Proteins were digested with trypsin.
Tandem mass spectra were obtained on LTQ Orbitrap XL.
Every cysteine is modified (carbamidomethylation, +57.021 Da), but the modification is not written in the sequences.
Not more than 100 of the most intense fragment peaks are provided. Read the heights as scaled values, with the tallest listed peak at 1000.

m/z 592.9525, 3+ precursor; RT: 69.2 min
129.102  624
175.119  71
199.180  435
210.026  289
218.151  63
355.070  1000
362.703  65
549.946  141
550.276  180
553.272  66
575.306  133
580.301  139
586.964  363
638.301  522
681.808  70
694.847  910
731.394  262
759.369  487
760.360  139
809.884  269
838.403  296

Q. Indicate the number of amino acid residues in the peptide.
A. Residues: 14.

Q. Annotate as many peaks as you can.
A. 175.119 (y1+), 362.703 (y5++), 638.301 (y9++), 694.847 (y10++), 759.369 (y11++), 809.884 (y12++), 838.403 (y13++)

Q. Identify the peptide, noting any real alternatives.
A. TGTELCLYDRQHQR (99%)

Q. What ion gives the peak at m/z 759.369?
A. m/z 759.369 corresponds to y11++, i.e. the last 11 residues (ELCLYDRQHQR), charge 2+.

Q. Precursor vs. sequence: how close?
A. The m/z should be 592.9530 in theory, so the error is -0.9 ppm.

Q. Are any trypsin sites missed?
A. Yes: after R10 (1 in all).

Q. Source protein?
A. Secreted protein (PP_0801, Q88PP7), residues 79 to 92.